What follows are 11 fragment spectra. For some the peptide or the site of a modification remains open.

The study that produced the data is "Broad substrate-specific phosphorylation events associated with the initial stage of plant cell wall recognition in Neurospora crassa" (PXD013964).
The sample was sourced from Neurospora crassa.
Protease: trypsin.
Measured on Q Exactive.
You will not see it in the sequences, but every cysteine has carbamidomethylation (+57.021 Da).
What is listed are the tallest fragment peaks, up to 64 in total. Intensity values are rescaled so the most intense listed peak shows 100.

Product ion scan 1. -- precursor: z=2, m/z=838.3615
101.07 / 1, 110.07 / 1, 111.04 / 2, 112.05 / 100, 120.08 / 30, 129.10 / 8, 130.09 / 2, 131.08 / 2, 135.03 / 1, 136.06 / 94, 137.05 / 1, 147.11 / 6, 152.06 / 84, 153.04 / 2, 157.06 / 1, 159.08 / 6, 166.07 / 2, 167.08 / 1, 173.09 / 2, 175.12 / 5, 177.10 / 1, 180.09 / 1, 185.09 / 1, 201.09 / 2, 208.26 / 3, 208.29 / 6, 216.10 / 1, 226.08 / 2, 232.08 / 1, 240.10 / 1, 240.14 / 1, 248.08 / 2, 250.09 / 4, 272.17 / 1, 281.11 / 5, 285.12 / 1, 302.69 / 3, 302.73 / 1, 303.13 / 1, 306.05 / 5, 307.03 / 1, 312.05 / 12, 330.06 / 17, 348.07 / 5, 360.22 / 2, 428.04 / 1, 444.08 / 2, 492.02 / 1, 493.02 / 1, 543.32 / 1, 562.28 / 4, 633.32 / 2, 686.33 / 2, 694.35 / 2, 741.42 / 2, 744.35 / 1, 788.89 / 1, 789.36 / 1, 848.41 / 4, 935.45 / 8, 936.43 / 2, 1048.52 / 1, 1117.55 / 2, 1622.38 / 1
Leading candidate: SASNTS[Phospho]LSSQASDNVK, 0.60; or SASNT[Phospho]SLSSQASDNVK, 0.25
Localization is not certain.
Protein: Delta-12 fatty acid desaturase (ods, Q7S463) | Organism: Neurospora crassa | Measured neutral mass: 1674.708 Da
Fragment matches for the first candidate: 147.11 is y1, 360.22 is y3, 562.28 is y5, 633.32 is y6, 848.41 is y8, 935.45 is y9, 1048.52 is y10, 159.08 is b2, 129.10 is y1-H2O, 130.09 is y1-NH3, 744.35 is y7-NH3, 1117.55 is y11-H3PO4, 131.08 is a2, 789.36 is p-H3PO4++, 101.07 is imm Q

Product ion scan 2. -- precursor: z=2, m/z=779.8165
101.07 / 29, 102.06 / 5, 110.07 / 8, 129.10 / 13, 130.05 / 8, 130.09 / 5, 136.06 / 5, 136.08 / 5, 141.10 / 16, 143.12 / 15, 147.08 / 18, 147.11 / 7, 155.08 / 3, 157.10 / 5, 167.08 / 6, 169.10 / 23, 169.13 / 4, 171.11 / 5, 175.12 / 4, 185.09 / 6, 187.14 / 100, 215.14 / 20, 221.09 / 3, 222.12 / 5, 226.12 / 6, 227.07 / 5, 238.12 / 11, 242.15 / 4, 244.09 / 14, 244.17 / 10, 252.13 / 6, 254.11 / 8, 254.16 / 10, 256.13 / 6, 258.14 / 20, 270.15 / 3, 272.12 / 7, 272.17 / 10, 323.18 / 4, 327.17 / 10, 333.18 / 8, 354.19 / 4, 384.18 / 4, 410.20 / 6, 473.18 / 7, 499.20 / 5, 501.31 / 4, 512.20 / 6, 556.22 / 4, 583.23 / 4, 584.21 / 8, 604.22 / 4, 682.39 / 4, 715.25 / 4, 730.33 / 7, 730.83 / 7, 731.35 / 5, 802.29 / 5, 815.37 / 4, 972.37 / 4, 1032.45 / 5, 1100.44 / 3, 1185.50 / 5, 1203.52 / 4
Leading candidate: TLQDYGHMSTS[Phospho]PAA, 0.65; or TLQDYGHMS[Phospho]TSPAA, 0.20; or TLQDYGHMST[Phospho]SPAA, 0.05
Localization is not certain.
Protein: Homocysteine S-methyltransferase (NCU00799, Q7SFT2) | Organism: Neurospora crassa | Measured neutral mass: 1557.618 Da
Fragment matches for the first candidate: 258.14 is y3, 215.14 is b2, 815.37 is b7, 327.17 is y4-H3PO4, 1203.52 is b11-H3PO4, 187.14 is a2, 730.83 is p-H3PO4++, 473.18 is DYGH internal, 101.07 is imm Q, 110.07 is imm H, 136.08 is imm Y

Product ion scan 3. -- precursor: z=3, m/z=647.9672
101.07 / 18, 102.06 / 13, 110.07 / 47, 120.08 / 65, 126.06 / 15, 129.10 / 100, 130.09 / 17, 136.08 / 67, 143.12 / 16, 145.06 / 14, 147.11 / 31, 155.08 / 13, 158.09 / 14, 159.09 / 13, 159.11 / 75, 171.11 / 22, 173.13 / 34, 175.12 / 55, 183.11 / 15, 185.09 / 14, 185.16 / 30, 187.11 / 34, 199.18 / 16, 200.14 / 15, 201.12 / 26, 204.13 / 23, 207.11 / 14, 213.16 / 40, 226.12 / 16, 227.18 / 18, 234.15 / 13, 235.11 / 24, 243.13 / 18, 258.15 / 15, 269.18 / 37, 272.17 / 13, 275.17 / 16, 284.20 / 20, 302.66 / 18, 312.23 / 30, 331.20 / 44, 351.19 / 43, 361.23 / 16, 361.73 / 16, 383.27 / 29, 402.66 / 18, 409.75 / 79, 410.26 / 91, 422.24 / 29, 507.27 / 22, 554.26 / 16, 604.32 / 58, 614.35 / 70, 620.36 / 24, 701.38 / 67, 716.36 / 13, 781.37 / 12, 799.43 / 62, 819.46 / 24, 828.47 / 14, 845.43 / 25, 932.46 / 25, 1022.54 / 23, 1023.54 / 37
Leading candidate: HS[Phospho]ISFTSGLSGSPPGAGFR, 0.50; or HSIS[Phospho]FTSGLSGSPPGAGFR, 0.20; or HSISFT[Phospho]SGLSGSPPGAGFR, 0.10; or HSISFTS[Phospho]GLSGSPPGAGFR, 0.10
Localization is not certain.
Protein: Uncharacterized protein (NCU02526, Q7SHT7) | Organism: Neurospora crassa | Measured neutral mass: 1940.880 Da
Fragment matches for the first candidate: 175.12 is y1, 507.27 is y5, 604.32 is y6, 302.66 is y6++, 701.38 is y7, 351.19 is y7++, 845.43 is y9, 932.46 is y10, 158.09 is y1-NH3, 226.12 is PGA internal, 258.15 is SGL internal, 110.07 is imm H, 120.08 is imm F

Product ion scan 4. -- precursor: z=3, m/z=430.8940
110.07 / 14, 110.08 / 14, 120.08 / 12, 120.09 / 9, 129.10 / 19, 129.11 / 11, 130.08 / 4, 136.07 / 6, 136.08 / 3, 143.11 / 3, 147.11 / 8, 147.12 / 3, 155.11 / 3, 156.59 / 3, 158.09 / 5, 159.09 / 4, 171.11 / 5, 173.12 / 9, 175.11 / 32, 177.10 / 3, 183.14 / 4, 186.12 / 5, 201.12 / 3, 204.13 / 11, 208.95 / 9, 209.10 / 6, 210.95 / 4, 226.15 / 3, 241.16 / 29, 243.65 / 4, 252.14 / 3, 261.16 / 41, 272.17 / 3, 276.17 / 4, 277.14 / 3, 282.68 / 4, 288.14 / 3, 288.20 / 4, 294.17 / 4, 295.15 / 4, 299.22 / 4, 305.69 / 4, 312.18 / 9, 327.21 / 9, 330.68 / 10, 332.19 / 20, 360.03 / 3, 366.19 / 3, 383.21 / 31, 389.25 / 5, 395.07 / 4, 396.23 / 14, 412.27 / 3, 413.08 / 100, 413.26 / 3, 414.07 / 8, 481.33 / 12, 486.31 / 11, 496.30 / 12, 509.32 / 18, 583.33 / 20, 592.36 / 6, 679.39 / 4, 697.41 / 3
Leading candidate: RAVS[Phospho]LTSLAHR, 0.95
Bonds covered: 5 of 10 | Protein: Xaa-Pro aminopeptidase (NCU00154, U9W8D5) | Organism: Neurospora crassa | Measured neutral mass: 1289.660 Da
Fragment matches: 312.18 is y2, 383.21 is y3, 496.30 is y4, 583.33 is y5, 327.21 is b3, 294.17 is y2-H2O, 295.15 is y2-NH3, 366.19 is y3-NH3, 396.23 is b4-H3PO4, 509.32 is b5-H3PO4, 305.69 is b6-H3PO4++, 697.41 is b7-H3PO4, 299.22 is a3

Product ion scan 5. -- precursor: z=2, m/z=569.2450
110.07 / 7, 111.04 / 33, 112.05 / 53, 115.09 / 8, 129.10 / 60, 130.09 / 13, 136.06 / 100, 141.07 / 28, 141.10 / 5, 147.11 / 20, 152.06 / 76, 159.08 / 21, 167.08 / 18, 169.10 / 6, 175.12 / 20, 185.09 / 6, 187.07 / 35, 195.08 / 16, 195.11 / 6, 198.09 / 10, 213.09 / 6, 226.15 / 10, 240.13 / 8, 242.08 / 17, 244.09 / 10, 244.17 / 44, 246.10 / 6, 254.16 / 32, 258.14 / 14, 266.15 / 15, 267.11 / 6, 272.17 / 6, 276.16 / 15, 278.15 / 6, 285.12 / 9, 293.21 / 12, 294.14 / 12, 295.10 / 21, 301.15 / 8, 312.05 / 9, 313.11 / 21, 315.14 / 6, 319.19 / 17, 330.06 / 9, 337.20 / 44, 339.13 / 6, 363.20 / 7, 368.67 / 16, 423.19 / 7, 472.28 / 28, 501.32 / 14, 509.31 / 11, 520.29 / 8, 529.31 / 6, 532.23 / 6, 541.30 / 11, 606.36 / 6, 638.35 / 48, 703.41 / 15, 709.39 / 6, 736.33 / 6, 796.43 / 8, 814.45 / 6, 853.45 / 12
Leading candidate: ADGSAPS[Phospho]PVEK, 0.99
Bonds covered: 6 of 10 | Protein: NTF2 domain-containing protein (NCU09259, Q7SF51) | Organism: Neurospora crassa | Measured neutral mass: 1136.475 Da
Fragment matches: 147.11 is y1, 276.16 is y2, 472.28 is y4, 736.33 is y6, 368.67 is y6++, 187.07 is b2, 244.09 is b3, 129.10 is y1-H2O, 130.09 is y1-NH3, 258.14 is y2-H2O, 541.30 is y5-H3PO4, 638.35 is y6-H3PO4, 709.39 is y7-H3PO4, 853.45 is y9-H3PO4, 313.11 is b4-H2O, 159.08 is a2

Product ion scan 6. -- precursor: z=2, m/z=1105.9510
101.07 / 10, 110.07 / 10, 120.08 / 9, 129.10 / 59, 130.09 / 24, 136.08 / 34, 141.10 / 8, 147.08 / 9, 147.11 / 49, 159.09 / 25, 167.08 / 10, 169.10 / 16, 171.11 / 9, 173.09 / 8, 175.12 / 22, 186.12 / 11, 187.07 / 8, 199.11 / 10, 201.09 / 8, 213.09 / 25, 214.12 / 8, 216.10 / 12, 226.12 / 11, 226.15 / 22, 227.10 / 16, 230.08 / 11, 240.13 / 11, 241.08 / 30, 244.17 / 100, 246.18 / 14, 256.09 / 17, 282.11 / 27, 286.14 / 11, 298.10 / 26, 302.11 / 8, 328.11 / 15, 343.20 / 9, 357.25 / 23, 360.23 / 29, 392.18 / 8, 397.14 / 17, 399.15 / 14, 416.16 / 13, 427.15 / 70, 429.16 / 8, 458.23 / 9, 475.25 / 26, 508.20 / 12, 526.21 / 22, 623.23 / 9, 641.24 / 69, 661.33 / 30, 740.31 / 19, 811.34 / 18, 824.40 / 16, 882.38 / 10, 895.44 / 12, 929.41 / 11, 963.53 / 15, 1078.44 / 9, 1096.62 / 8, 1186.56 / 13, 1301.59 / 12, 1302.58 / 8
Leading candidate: ADS[Phospho]PDDTKDYQAYWDNVK, 0.90; or ADSPDDT[Phospho]KDYQAYWDNVK, 0.05
Localization is not certain.
Bonds covered: 10 of 17 | Protein: Phenylalanine--tRNA ligase alpha subunit (NCU05095, Q1K5N8) | Organism: Neurospora crassa | Measured neutral mass: 2209.887 Da
Fragment matches for the first candidate: 147.11 is y1, 246.18 is y2, 360.23 is y3, 475.25 is y4, 661.33 is y5, 824.40 is y6, 895.44 is y7, 1186.56 is y9, 1301.59 is y10, 187.07 is b2, 129.10 is y1-H2O, 130.09 is y1-NH3, 343.20 is y3-NH3, 458.23 is y4-NH3, 256.09 is b3-H3PO4, 328.11 is PDD internal, 416.16 is WDN internal, 101.07 is imm Q, 136.08 is imm Y, 159.09 is imm W

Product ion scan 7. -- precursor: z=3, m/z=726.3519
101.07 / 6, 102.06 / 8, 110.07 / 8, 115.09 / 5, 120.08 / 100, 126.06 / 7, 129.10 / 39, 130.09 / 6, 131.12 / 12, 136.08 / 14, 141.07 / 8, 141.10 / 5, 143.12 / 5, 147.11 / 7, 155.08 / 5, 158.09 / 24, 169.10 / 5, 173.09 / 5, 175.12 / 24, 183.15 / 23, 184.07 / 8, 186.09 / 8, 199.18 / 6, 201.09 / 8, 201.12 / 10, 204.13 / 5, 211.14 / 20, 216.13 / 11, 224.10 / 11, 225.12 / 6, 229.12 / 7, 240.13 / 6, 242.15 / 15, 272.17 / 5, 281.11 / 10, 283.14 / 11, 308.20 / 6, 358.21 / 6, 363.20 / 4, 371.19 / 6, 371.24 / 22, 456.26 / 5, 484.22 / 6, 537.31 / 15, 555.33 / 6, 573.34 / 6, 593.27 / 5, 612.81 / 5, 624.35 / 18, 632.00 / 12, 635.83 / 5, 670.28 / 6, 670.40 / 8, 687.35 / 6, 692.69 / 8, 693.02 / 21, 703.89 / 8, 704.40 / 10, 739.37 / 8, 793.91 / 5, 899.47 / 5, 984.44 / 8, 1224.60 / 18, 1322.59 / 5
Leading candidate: NAPPLFSKPSGPFDS[Phospho]PSPVR, 0.70; or NAPPLFSKPSGPFDSPS[Phospho]PVR, 0.20
Localization is not certain.
Protein: Nucleoporin Nup159/Nup146 N-terminal domain-containing protein (NCU08604, Q7SDF8) | Organism: Neurospora crassa | Measured neutral mass: 2176.034 Da
Fragment matches for the first candidate: 175.12 is y1, 371.24 is y3, 555.33 is y5, 1322.59 is y12, 186.09 is b2, 283.14 is b3, 537.31 is y5-H2O, 624.35 is y6-H3PO4, 739.37 is y7-H3PO4, 1224.60 is y12-H3PO4, 612.81 is y12-H3PO4++, 793.91 is y15-H3PO4++, 158.09 is a2, 308.20 is PPL internal, 358.21 is PLF internal, 363.20 is FSK internal, 573.34 is PLFSK internal, 670.40 is PPLFSK internal, 120.08 is imm F

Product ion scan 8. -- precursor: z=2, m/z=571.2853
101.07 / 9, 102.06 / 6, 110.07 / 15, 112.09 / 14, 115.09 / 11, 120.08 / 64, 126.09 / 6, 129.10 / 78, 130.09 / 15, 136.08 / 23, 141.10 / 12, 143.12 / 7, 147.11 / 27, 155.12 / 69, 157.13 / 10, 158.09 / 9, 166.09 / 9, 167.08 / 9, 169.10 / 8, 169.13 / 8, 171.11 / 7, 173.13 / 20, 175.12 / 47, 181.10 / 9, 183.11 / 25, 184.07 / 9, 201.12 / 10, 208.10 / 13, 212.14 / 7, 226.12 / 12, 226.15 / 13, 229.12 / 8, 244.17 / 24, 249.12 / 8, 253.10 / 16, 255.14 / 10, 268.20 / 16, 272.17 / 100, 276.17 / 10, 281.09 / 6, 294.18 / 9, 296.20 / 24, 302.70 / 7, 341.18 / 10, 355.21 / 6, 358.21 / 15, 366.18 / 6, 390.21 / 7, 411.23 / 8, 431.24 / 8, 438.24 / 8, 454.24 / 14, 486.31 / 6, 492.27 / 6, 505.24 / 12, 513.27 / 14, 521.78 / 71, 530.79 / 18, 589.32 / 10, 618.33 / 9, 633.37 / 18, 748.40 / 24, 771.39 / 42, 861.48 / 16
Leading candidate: S[Phospho]ILDFKNPK, 0.99
Bonds covered: 7 of 8 | Protein: histone deacetylase (hda-3, Q7SEB0) | Organism: Neurospora crassa | Measured neutral mass: 1140.556 Da
Fragment matches: 147.11 is y1, 244.17 is y2, 358.21 is y3, 486.31 is y4, 633.37 is y5, 748.40 is y6, 861.48 is y7, 431.24 is y7++, 281.09 is b2, 129.10 is y1-H2O, 130.09 is y1-NH3, 226.15 is y2-H2O, 341.18 is y3-NH3, 183.11 is b2-H3PO4, 296.20 is b3-H3PO4, 411.23 is b4-H3PO4, 253.10 is a2, 366.18 is a3, 390.21 is FKN internal, 505.24 is DFKN internal, 120.08 is imm F

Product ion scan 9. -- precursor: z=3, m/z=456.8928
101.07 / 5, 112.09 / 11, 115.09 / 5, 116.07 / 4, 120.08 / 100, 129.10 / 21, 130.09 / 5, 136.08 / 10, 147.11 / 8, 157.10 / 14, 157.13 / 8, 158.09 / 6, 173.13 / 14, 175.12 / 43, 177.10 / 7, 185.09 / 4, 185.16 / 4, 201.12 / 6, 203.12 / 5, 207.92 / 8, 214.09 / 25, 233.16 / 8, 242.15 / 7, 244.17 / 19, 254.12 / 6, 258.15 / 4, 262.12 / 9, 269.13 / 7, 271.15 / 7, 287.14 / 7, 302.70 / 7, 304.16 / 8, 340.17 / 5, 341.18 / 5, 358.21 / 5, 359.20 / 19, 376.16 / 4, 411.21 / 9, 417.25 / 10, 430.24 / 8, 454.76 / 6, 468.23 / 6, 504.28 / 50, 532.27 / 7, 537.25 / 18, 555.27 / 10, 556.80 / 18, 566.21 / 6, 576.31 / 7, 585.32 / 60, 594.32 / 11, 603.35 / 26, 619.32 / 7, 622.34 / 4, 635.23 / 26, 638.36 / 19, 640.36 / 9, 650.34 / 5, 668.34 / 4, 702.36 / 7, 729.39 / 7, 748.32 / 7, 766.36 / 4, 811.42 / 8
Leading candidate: RNS[Phospho]AGSIVSIER, 0.99
Bonds covered: 7 of 11 | Protein: Nucleoporin NUP188 (NCU00199, Q7RXM6) | Organism: Neurospora crassa | Measured neutral mass: 1367.657 Da
Fragment matches: 175.12 is y1, 304.16 is y2, 417.25 is y3, 504.28 is y4, 603.35 is y5, 271.15 is b2, 566.21 is b5, 158.09 is y1-NH3, 287.14 is y2-NH3, 254.12 is b2-NH3, 340.17 is b3-H3PO4, 411.21 is b4-H3PO4, 468.23 is b5-H3PO4, 555.27 is b6-H3PO4, 635.23 is b6-H2O, 668.34 is b7-H3PO4, 748.32 is b7-H2O, 258.15 is GSI internal, 112.09 is imm R-NH3

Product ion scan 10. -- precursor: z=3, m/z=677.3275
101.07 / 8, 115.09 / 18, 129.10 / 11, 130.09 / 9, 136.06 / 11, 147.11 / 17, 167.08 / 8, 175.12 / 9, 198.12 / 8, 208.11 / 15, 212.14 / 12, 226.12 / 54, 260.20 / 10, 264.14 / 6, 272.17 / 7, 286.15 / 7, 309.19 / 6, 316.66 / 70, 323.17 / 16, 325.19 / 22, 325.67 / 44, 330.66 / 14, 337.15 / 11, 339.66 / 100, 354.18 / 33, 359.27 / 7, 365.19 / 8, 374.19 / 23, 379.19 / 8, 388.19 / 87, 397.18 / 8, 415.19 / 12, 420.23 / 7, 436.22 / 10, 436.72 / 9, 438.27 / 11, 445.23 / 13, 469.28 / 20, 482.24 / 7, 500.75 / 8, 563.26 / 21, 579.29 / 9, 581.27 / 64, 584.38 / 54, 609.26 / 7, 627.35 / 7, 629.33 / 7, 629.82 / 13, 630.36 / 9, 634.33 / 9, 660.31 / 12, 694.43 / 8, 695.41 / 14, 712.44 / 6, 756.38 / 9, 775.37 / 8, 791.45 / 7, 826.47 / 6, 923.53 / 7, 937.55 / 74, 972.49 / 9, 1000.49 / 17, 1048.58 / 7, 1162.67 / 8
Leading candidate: RGGQGTQASS[Phospho]PPPSDAPVIK, 0.60; or RGGQGTQAS[Phospho]SPPPSDAPVIK, 0.25
Localization is not certain.
Protein: AMP-activated protein kinase glycogen-binding domain-containing protein (NCU06247, Q7SBR0) | Organism: Neurospora crassa | Measured neutral mass: 2028.961 Da
Fragment matches for the first candidate: 147.11 is y1, 260.20 is y2, 359.27 is y3, 826.47 is y8, 923.53 is y9, 756.38 is b8, 129.10 is y1-H2O, 130.09 is y1-NH3, 101.07 is imm Q

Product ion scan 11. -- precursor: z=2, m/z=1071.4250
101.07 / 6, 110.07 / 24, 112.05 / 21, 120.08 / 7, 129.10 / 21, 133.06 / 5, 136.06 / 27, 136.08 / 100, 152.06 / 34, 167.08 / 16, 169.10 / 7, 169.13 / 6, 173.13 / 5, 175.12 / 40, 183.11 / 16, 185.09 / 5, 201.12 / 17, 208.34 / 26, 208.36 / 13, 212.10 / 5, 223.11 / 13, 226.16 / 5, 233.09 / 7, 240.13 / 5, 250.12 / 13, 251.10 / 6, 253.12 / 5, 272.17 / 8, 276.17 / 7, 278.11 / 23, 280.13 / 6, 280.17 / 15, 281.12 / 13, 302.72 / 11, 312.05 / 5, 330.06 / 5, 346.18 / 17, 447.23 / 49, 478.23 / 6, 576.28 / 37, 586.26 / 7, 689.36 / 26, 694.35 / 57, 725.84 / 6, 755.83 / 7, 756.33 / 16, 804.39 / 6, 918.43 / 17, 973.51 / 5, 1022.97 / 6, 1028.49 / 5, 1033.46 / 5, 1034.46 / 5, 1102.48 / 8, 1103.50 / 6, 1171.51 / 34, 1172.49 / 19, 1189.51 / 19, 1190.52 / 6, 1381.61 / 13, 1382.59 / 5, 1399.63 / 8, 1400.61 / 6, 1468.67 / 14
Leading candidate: LSYNPS[Phospho]LSS[Phospho]DNDIEGNTR, 0.75; or LSYNPS[Phospho]LS[Phospho]SDNDIEGNTR, 0.15
Localization is not certain.
Protein: DDENN domain-containing protein (NCU01659, V5IPI7) | Organism: Neurospora crassa | Measured neutral mass: 2140.835 Da
Fragment matches for the first candidate: 175.12 is y1, 276.17 is y2, 447.23 is y4, 576.28 is y5, 689.36 is y6, 804.39 is y7, 918.43 is y8, 1033.46 is y9, 201.12 is b2, 478.23 is b4, 1102.48 is y10-H3PO4, 1189.51 is y11-H3PO4, 183.11 is b2-H2O, 346.18 is b3-H2O, 173.13 is a2, 136.08 is imm Y, 1034.46 is y9 M+1